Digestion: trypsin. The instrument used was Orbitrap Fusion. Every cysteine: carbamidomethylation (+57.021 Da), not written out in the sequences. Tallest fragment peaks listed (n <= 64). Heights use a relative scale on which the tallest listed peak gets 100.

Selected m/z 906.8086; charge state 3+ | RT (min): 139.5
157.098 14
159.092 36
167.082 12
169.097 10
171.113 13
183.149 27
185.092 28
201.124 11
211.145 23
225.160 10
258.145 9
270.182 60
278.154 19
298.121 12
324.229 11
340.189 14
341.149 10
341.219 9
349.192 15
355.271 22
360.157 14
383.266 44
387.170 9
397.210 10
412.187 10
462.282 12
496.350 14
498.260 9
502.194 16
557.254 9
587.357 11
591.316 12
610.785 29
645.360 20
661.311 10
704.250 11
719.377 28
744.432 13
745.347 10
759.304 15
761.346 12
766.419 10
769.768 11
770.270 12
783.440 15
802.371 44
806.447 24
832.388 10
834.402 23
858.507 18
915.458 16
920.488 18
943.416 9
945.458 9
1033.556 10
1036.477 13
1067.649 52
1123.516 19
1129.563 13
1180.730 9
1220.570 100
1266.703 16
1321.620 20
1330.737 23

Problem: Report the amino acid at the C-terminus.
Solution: Lysine, K.

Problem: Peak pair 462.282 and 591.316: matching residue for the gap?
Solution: The interval measures 129.034 and matches glutamate (E), residue mass 129.043.

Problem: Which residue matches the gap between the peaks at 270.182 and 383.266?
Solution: Gap of 113.084 observed, consistent with residue mass 113.084 for leucine or isoleucine (L/I).

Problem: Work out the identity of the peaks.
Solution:
| m/z | ion |
|---|---|
| 171.113 | b2 |
| 270.182 | b3 |
| 278.154 | y2 |
| 340.189 | internal-PIE |
| 349.192 | y3 |
| 355.271 | a4 |
| 383.266 | b4 |
| 387.170 | internal-PSMA |
| 397.210 | internal-GPIE |
| 462.282 | y4 |
| 496.350 | b5 |
| 502.194 | internal-PSMAD |
| 591.316 | y5 |
| 610.785 | y12++ |
| 661.311 | y13++ |
| 719.377 | y7 |
| 834.402 | y8 |
| 858.507 | b9 |
| 1036.477 | y10 |
| 1123.516 | y11 |
| 1220.570 | y12 |
| 1266.703 | b13-H2O |
| 1321.620 | y13 |

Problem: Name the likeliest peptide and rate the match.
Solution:
  IGVILGFTGPIESLTPSMADGAELAMK [high]

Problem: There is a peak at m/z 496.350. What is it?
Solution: mz=496.350; ion=b5; description=the first 5 residues (IGVIL), charge 1+

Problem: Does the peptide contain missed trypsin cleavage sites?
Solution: Count: 0.

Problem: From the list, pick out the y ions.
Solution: y2, y3, y4, y5, y7, y8, y10, y11, y12 and y13.

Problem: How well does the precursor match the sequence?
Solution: The mass error is +0.7 ppm, as the calculated m/z is 906.8079.